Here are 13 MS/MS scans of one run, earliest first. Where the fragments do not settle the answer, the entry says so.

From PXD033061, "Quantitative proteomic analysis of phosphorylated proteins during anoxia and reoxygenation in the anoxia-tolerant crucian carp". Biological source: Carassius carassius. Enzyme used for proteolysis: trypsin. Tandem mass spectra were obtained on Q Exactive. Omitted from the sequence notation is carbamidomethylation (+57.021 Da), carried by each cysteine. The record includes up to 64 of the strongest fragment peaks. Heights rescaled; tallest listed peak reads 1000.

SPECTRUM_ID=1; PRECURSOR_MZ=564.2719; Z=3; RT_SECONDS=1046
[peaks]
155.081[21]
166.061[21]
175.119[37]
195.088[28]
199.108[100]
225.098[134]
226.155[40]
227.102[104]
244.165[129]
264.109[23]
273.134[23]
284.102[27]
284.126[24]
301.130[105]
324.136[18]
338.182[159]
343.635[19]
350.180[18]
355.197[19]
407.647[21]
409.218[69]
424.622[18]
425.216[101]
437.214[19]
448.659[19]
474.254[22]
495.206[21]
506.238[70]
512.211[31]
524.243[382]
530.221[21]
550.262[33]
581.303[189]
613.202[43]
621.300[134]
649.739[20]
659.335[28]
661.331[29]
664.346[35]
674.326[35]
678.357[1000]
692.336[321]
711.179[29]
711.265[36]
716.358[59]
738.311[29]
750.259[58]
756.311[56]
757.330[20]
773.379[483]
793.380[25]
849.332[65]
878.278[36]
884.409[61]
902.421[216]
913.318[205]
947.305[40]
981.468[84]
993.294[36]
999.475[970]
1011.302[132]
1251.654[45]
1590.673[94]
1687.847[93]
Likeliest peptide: SHIADPAPEGGGQTEPK - 0.99
Formula: C71H111N21O27
Share of listed intensity explained: 56%
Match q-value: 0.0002
Assigned peaks: internal PE-CO 199.108 | b2 225.098 | y2-H2O 226.155 | internal PE 227.102 | y2 244.165 | internal ADP 284.126 | b3 338.182 | y3-H2O 355.197 | b4 409.218 | internal HIAD 437.214 | y4 474.254 | b5-H2O 506.238 | b5 524.243 | b6 621.300 | y6 659.335 | b7-H2O 674.326 | b7 692.336 | y7 716.358 | y8 773.379 | y16-H2O 2+ 793.380 | y9-H2O 884.409 | y9 902.421 | y10-H2O 981.468 | y10 999.475

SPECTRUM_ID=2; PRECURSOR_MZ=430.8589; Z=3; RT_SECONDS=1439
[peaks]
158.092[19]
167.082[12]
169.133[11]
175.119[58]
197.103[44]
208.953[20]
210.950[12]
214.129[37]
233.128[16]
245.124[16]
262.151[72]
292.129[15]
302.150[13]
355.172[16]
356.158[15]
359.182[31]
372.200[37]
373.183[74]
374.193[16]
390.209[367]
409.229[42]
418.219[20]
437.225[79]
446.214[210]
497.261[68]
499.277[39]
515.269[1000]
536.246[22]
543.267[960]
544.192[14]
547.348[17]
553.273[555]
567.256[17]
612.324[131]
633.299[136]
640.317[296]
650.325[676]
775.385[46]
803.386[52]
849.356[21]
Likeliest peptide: GRYS[Phospho]PPYQSR - 0.99
Formula: C53H80N17O19P
Share of listed intensity explained: 70%
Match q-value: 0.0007
Assigned peaks: y1-NH3 158.092 | y1 175.119 | b2-NH3 197.103 | b2 214.129 | y2-NH3 245.124 | y2 262.151 | internal YQ 292.129 | b3-H2O 359.182 | y3-H2O 372.200 | y3-NH3 373.183 | y6 2+ 374.193 | y3 390.209 | b4-H3PO4 446.214 | y4-NH3 536.246 | b5-H3PO4 543.267 | b4 544.192 | y4 553.273 | y5-NH3 633.299 | b6-H3PO4 640.317 | y5 650.325 | b7-H3PO4 803.386

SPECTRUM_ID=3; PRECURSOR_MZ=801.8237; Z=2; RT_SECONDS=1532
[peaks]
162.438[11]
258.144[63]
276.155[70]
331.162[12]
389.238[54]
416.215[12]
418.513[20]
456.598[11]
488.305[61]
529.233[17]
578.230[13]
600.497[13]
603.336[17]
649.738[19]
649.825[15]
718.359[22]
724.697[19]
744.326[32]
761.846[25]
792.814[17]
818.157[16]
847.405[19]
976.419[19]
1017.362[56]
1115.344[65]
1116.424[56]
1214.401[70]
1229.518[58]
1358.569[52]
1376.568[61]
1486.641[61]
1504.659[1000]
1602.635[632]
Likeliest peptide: KSDS[Phospho]EEEDDVIEK - 0.90; KS[Phospho]DSEEEDDVIEK - 0.05
Formula: C61H100N15O33P
Share of listed intensity explained: 52%
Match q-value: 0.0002
From protein: LOW QUALITY PROTEIN: microtubule-associated protein 1A-like (LOC113106275, A0A6P6PRR7)
Assigned peaks (first sequence): y2-H2O 258.144 | y2 276.155 | b3 331.162 | y3 389.238 | y4 488.305 | b5-H3PO4 529.233 | y5 603.336 | y6 718.359 | prec-H2O 2+ 792.814 | y7 847.405 | b9-H3PO4 1017.362 | b9 1115.344 | b10-H3PO4 1116.424 | b10 1214.401 | b11-H3PO4 1229.518 | b12-H3PO4 1358.569 | y12-H3PO4 1376.568 | prec 1602.635

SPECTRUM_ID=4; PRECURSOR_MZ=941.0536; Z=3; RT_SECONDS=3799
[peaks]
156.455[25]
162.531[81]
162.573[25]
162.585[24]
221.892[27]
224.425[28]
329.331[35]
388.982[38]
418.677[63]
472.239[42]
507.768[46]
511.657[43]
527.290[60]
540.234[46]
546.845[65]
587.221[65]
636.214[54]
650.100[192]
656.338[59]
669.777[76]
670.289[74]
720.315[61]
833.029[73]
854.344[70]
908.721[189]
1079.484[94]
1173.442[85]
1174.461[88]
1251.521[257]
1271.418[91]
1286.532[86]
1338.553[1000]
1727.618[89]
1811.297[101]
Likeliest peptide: VEKDTGS[Phospho]DDDELVSGDYEMEHSGVK - 0.55; VEKDT[Phospho]GSDDDELVSGDYEMEHSGVK - 0.35
From protein: Zinc finger and BTB domain-containing protein 18 isoform X1 (LOC113057110, A0A6P6L629)
Assigned peaks (first sequence): b4 472.239 | y5 527.290 | y9 2+ 540.234 | b11-H3PO4 2+ 587.221 | b11 2+ 636.214 | y6 656.338 | y12 2+ 669.777 | y9 1079.484 | b11-H3PO4 1173.442 | y11 1251.521 | b11 1271.418 | b12-H3PO4 1286.532 | y12 1338.553

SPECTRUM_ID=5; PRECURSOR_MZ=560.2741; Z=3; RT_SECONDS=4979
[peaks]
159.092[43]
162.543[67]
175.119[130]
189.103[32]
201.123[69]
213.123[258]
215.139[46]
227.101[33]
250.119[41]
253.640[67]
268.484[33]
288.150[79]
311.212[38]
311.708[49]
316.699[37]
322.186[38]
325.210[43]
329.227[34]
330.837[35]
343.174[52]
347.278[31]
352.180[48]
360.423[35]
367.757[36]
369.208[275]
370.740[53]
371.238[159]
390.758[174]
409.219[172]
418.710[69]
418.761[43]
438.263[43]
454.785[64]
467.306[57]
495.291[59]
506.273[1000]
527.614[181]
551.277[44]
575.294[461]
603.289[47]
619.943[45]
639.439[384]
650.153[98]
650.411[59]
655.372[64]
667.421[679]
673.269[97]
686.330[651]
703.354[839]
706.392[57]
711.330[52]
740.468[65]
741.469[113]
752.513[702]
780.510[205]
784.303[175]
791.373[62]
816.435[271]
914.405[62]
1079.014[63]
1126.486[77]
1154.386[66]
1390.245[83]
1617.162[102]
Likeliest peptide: KRIS[Phospho]SLLQS[Phospho]PSFR - 0.50; KRISS[Phospho]LLQS[Phospho]PSFR - 0.50
From protein: Beta-adducin isoform X1 (add2, A0A6P6MW59)
Assigned peaks (first sequence): y1 175.119 | internal SL 201.123 | y4 2+ 253.640 | y5-H3PO4 2+ 288.150 | y2 322.186 | y6-H3PO4 2+ 352.180 | b7-H3PO4 2+ 390.758 | y3 409.219 | b8-H3PO4 2+ 454.785 | b4-H3PO4 467.306 | y4 506.273 | prec-H3PO4 3+ 527.614 | y5-H3PO4 575.294 | b6-H3PO4 667.421 | y5 673.269 | y6-H3PO4 703.354 | b7-H3PO4 780.510 | y6-NH3 784.303 | y7-H3PO4 816.435 | y7 914.405

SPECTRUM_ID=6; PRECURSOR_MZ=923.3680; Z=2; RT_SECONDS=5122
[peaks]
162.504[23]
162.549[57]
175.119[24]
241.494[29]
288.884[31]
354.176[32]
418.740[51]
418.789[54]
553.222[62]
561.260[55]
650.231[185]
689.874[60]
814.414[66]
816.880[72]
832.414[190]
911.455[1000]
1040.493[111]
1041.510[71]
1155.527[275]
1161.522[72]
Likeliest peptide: S[Phospho]VSS[Phospho]GLDEPGPVEQER - 0.35; S[Phospho]VS[Phospho]SGLDEPGPVEQER - 0.30; SVS[Phospho]S[Phospho]GLDEPGPVEQER - 0.25
From protein: Presenilin (LOC113047188, A0A6P6JXG5)
Assigned peaks (first sequence): y1 175.119 | y4 561.260 | y7 814.414 | y8 911.455 | y9 1040.493 | y10 1155.527

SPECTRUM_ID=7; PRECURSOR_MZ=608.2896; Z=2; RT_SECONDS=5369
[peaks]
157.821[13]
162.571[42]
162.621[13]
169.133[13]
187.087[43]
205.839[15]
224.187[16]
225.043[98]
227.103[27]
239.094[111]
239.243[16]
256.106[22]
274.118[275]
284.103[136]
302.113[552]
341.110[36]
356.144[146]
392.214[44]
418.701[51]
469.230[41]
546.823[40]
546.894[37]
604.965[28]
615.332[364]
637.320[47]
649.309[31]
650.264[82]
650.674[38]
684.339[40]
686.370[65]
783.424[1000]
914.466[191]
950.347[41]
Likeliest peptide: DWMPAPEEIK - 0.90
Formula: C55H82N12O17S
Share of listed intensity explained: 78%
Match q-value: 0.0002
From protein: PAXIP1-associated glutamate-rich protein 1 (pagr1, A0A6P6L3B8)
Assigned peaks: internal PE 227.103 | a2 274.118 | b2-H2O 284.103 | b2 302.113 | internal PEE 356.144 | y7 2+ 392.214 | internal PEEI 469.230 | y5 615.332 | internal PAPEEI 637.320 | y6 686.370 | y7 783.424 | y8 914.466

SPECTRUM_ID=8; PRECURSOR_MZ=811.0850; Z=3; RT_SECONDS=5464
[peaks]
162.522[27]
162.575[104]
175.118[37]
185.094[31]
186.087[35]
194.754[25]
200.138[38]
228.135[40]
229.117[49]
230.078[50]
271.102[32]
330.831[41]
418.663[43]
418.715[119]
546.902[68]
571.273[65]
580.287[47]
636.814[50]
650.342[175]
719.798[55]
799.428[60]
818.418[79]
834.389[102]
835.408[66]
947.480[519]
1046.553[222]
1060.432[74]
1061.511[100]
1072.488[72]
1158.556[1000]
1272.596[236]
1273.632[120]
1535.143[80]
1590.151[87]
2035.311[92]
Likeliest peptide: AKEEGYGVIVLNPNENSLEVEK - 0.90
Formula: C106H171N27O38
Share of listed intensity explained: 63%
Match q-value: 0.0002
Assigned peaks: b2 200.138 | internal LN 228.135 | internal EV 229.117 | y10-NH3 2+ 571.273 | y11 2+ 636.814 | y14 2+ 799.428 | y7 818.418 | b8 834.389 | b9 947.480 | b10 1046.553 | y9 1061.511 | y10 1158.556 | y11 1272.596

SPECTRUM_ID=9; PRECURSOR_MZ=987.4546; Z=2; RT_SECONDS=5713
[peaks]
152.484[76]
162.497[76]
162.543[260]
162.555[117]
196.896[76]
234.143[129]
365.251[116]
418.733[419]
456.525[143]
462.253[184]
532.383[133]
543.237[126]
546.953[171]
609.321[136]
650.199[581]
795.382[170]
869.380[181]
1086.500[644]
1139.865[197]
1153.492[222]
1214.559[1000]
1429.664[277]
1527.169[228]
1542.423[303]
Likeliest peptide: DTITNSQGAYQDAFDISK - 0.90
Formula: C84H128N22O33
Share of listed intensity explained: 43%
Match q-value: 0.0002
Assigned peaks: y2 234.143 | y4 462.253 | y5 609.321 | y7 795.382 | y9 1086.500 | y11 1214.559 | y13 1429.664

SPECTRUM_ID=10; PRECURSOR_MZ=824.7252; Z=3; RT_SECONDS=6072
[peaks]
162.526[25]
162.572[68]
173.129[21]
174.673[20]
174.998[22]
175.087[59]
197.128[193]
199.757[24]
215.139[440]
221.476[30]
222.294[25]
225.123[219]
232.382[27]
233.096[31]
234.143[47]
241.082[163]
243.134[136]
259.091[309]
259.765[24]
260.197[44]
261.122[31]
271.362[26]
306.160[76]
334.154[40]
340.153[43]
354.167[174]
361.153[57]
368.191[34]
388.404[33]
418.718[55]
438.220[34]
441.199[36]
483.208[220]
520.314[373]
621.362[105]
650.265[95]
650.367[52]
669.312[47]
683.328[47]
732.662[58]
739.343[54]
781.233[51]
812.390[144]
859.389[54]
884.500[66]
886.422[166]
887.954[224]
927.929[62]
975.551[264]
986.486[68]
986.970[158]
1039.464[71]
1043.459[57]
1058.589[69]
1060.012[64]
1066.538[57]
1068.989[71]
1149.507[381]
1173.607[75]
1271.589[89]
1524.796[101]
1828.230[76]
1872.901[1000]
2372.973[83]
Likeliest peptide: ELEEVTMQLQDT[Phospho]PEKTPYIK - 0.99
Formula: C105H171N24O40PS
Share of listed intensity explained: 64%
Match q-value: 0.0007
Assigned peaks: a2 215.139 | b2-H2O 225.123 | internal TM 233.096 | internal EE-H2O 241.082 | b2 243.134 | internal EE 259.091 | y2 260.197 | internal PY 261.122 | b3-H2O 354.167 | internal TMQ 361.153 | b4-H2O 483.208 | y4 520.314 | y5 621.362 | b6-H2O 683.328 | y13-NH3 2+ 812.390 | y14 2+ 886.422 | y15-H3PO4 2+ 887.954 | y8 975.551 | y16 2+ 986.486 | y9-H3PO4 1058.589 | y18-H3PO4 2+ 1066.538 | y10-H3PO4 1173.607 | y10 1271.589 | y15 1872.901

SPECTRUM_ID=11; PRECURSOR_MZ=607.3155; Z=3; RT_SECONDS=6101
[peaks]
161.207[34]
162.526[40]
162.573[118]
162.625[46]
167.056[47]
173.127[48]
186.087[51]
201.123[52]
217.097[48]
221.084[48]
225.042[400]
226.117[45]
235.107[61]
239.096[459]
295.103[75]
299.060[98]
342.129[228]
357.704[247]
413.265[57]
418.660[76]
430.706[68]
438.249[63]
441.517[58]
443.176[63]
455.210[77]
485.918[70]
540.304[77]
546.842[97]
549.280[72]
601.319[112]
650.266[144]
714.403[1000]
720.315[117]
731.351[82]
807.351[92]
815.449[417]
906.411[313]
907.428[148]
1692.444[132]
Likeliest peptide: FDDDKVSVVTPEDILK - 0.90
Formula: C81H130N18O29
Share of listed intensity explained: 52%
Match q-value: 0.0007
From protein: Ubiquitin carboxyl-terminal hydrolase (LOC113039938, A0A6P6J1G4)
Assigned peaks: internal VT-CO 173.127 | internal VT 201.123 | a2 235.107 | internal PED 342.129 | y6 2+ 357.704 | internal TPED 443.176 | internal PEDI 455.210 | prec-H2O 3+ 601.319 | y6 714.403 | b6 720.315 | b7 807.351 | y7 815.449 | b8 906.411

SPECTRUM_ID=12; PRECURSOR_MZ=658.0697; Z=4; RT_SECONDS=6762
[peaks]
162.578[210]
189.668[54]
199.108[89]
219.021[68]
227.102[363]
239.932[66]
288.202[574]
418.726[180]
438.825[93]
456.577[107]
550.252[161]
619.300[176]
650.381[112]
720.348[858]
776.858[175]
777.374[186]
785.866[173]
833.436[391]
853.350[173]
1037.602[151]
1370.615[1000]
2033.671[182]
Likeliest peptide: DTTNHFHVFVGDLSPEITTDDIR - 0.90
Formula: C115H173N31O40
Share of listed intensity explained: 75%
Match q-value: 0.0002
Assigned peaks: internal PE-CO 199.108 | internal PE 227.102 | y2 288.202 | b9 2+ 550.252 | y5 619.300 | y6 720.348 | b14-H2O 2+ 776.858 | b14 2+ 785.866 | y7 833.436 | b7 853.350 | b12 1370.615

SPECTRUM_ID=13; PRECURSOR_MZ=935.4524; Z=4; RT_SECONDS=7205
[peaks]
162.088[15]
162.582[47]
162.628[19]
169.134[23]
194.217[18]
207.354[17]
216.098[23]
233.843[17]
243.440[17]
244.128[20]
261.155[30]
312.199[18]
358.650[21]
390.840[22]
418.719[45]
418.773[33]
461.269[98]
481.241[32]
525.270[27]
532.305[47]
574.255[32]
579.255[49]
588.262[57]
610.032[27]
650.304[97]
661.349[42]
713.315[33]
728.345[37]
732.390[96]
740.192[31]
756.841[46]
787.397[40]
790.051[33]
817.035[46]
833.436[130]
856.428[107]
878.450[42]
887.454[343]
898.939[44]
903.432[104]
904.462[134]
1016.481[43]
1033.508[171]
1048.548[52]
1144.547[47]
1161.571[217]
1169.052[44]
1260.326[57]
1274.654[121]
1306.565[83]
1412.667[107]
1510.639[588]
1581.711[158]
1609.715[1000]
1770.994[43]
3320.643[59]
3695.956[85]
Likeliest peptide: RIQSDVTHS[Phospho]AMFGVPVSQSTQQLQEATAEASLNK - 0.40; RIQS[Phospho]DVTHSAMFGVPVSQSTQQLQEATAEASLNK - 0.30; RIQSDVT[Phospho]HSAMFGVPVSQSTQQLQEATAEASLNK - 0.20
From protein: non-specific serine/threonine protein kinase (aak1b, A0A6P6KXD2)
Assigned peaks (first sequence): internal QS 216.098 | y2-NH3 244.128 | y2 261.155 | y4 461.269 | y5 532.305 | b10-H2O 2+ 579.255 | b10 2+ 588.262 | y6 661.349 | y7 732.390 | y8 833.436 | y9-NH3 887.454 | b16 2+ 903.432 | y9 904.462 | y10-NH3 1016.481 | y10 1033.508 | y11-NH3 1144.547 | y11 1161.571 | b21 2+ 1169.052 | y12 1274.654 | b11 1306.565 | b13-H3PO4 1412.667 | b13 1510.639 | a14 1581.711 | b14 1609.715